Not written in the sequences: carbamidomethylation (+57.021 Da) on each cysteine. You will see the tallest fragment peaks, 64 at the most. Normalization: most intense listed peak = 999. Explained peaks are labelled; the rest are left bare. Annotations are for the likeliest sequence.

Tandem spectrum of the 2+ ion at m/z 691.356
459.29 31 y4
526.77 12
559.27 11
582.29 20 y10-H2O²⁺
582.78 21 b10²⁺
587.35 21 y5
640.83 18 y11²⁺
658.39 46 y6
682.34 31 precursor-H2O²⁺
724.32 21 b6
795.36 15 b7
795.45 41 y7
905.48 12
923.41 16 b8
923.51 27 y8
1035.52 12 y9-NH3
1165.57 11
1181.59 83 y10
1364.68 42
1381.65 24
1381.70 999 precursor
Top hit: TVEEQHAQLQAK
Confidence: very high, 99%
Modifications: none | Matched intensity: 93% | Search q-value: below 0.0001 | Source protein: EH domain-containing and endocytosis protein 1 (EDE1, P34216) | Residues: 790-801 | Species: Saccharomyces cerevisiae | Observed mass: 1380.697 Da

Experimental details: Sample organism: Saccharomyces cerevisiae. Sample conditions: strain: BY4741; material: isolated vacuoles; genotype: wild type; time: stationary phase. The digesting enzyme was trypsin. Note that the instrument was timsTOF Pro.